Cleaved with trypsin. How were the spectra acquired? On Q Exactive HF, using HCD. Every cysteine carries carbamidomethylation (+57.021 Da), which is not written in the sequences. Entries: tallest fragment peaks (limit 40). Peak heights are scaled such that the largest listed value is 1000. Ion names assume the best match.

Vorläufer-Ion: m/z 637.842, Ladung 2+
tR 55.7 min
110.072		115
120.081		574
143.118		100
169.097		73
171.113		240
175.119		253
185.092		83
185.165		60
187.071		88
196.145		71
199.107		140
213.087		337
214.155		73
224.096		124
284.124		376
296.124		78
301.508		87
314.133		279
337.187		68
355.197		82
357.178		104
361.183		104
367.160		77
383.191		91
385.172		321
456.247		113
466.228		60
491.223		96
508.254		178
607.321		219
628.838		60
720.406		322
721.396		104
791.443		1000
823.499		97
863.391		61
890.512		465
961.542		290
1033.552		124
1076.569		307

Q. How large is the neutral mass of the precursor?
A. Subtract 1.00728 from the m/z and multiply the result by 2: 1273.669 Da.

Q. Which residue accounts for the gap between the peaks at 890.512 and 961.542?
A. Measured gap 71.030 versus residue mass 71.037: a match to alanine (A).

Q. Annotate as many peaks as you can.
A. 175.119 y1+ +R, 361.183 y3+ +GE, 508.254 y4+ +F, 607.321 y5+ +V, 720.406 y6+ +L, 791.443 y7+ +A, 890.512 y8+ +V, 961.542 y9+ +A, 1076.569 y10+ +D, 199.107 b2+ +TP, 314.133 b3+ +D, 385.172 b4+ +A, 491.223 y4-NH3+, 296.124 b3-H2O+, 367.160 b4-H2O+, 466.228 b5-H2O+, 171.113 a2+, 357.178 a4+, 628.838 precursor-H2O++, 185.092 PD-CO internal, 187.071 DA internal, 213.087 PD internal, 284.124 PDA internal, 383.191 PDAV internal, 120.081 Imm-F

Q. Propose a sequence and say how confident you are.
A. TPDAVALVFGER (confidence 99%)

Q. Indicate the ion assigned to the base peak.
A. Peak at m/z 791.443, assigned y7+: the last 7 residues (ALVFGER), charge 1+.

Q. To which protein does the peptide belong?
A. Amino acid adenylation domain-containing protein (OGH68_30815, A0ABY6IFC3), residues 2642 to 2653.